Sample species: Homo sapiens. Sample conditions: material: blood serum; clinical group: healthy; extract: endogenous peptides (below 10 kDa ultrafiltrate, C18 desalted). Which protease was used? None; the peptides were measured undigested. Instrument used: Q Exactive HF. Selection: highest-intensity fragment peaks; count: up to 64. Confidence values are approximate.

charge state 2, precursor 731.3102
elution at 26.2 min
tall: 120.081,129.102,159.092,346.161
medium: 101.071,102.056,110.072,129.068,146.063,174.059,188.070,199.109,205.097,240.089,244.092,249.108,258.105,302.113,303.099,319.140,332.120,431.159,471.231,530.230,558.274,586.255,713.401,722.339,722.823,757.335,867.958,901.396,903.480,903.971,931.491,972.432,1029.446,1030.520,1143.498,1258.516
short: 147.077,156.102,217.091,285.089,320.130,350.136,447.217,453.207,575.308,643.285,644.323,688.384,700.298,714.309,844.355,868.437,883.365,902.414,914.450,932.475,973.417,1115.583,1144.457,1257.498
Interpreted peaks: y1 at 205.097 | y2 at 319.140 | b3 at 350.136 | b5 at 586.255 | b6 at 643.285 | b7 at 757.335 | b8 at 844.355 | b9 at 901.396 | b10 at 972.432 | b11 at 1029.446 | b12 at 1143.498 | y2-NH3 at 302.113 | b3-H2O at 332.120 | b9-H2O at 883.365 | H immonium at 110.072 | F immonium at 120.081 | W immonium at 159.092
Possible peptides:
1. DSFVHGNSGAGNNW [secure]
Modifications: none
Elemental formula: C62H84N20O22
Monoisotopic mass: 1460.6069 Da
Error: -0.7 ppm
Share of listed intensity explained: 34%
Backbone bonds with an ion: 10 of 13
Source protein: Tubulin beta-1 chain (TUBB1, Q9H4B7)
Location: 88-101
Taxon: Homo sapiens